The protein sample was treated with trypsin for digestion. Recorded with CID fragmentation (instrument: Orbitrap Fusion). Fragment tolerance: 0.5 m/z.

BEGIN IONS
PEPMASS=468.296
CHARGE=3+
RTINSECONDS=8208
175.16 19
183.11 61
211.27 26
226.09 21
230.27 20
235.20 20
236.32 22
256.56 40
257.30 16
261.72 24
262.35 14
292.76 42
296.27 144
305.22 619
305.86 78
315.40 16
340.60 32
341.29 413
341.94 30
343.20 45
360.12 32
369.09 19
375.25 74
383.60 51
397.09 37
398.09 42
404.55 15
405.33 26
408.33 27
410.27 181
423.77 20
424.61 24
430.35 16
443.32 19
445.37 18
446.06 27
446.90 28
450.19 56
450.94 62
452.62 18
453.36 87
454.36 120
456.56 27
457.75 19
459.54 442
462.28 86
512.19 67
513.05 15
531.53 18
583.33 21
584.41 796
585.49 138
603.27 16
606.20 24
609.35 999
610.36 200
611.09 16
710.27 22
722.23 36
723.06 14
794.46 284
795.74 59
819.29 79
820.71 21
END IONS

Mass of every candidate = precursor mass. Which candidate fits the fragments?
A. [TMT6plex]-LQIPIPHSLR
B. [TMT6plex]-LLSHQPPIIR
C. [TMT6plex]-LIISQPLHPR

A fits best.

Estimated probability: 0.99
Peak annotations: 375.25 is y3 | 512.19 is y4 | 609.35 is y5 | 305.22 is y5++ | 819.29 is y7 | 410.27 is y7++ | 343.20 is b1 | 584.41 is b3 | 341.29 is b4++ | 794.46 is b5 | 296.27 is y5-H2O++ | 453.36 is b2-H2O | 454.36 is b2-NH3 | 462.28 is precursor-H2O+++ | 513.05 is y4 iso1 | 585.49 is b3 iso1 | 610.36 is y5 iso1